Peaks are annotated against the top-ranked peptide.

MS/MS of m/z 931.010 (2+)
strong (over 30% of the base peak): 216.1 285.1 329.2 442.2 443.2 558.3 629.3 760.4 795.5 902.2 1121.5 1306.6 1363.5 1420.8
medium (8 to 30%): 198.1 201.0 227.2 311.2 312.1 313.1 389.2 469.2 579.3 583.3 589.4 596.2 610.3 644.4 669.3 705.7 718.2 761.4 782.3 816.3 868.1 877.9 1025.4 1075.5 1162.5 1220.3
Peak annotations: 198.1 b(2)-H2O | 216.1 b(2) | 311.2 b(3)-H2O | 329.2 b(3) | 389.2 y(3) | 442.2 b(4) | 579.3 y(11)-H2O++ | 669.3 b(6)-NH3 | 760.4 y(7) | 1306.6 y(12)
Rank 1: NTLIIMTSNIGSQVIEK 0.90
Modified residues: none; Backbone bonds with an ion: 6 of 16; Source protein: ATPase AAA-2 (Tery_3380, Q10Z43); Protein positions: 651-667; Organism: Trichodesmium erythraeum; Neutral mass: 1860.005 Da; Order not shown by the fragments: N1-T2, M6-I10, G11-V14, I15-K17

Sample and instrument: Biological source: Trichodesmium erythraeum IMS101. Sample details: strain: IMS101. Proteolysis: trypsin. Spectrometer: Orbitrap Fusion. The fragment scans are low resolution (about ±0.5 m/z).